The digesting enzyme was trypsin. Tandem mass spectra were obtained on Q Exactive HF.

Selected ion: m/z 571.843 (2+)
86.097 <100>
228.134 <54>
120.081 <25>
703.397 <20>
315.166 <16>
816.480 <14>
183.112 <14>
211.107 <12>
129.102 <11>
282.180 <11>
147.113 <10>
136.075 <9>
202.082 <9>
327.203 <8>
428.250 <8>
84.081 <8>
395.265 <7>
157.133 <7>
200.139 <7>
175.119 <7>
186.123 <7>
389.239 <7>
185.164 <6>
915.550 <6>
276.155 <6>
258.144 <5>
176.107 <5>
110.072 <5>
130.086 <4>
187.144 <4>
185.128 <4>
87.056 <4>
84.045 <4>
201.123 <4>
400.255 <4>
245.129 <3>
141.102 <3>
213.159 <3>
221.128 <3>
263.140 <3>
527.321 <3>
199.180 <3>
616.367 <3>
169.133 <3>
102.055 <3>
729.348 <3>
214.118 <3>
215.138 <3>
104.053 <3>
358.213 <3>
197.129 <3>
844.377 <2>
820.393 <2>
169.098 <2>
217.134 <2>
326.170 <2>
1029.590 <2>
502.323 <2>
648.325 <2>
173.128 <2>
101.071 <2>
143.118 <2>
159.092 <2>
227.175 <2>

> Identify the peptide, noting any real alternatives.
1. LNVISNLLEK, confident, 99%

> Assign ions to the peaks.
* 86.097 = immonium L/I
* 228.134 = b2
* 703.397 = y6
* 315.166 = internal-ISN
* 816.480 = y7
* 183.112 = internal-IS-H2O
* 211.107 = b2-NH3
* 129.102 = y1-H2O
* 147.113 = y1
* 202.082 = internal-SN
* 327.203 = b3
* 428.250 = internal-ISNL
* 84.081 = immonium K-NH3
* 200.139 = a2
* 186.123 = internal-NV-CO
* 389.239 = y3
* 185.164 = internal-VI-CO
* 915.550 = y8
* 276.155 = y2
* 258.144 = y2-H2O
* 130.086 = y1-NH3
* 87.056 = immonium N
* 84.045 = immonium E-H2O
* 201.123 = internal-IS
* 213.159 = internal-VI
* 527.321 = b5
* 199.180 = internal-LL-CO
* 616.367 = y5
* 102.055 = immonium E
* 214.118 = internal-NV
* 1029.590 = y9
* 502.323 = y4
* 173.128 = internal-IS-CO
* 227.175 = internal-LL

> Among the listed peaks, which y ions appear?
y1, y2, y3, y4, y5, y6, y7, y8 and y9.

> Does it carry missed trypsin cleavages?
Missed sites: 0.

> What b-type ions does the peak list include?
b2, b3 and b5.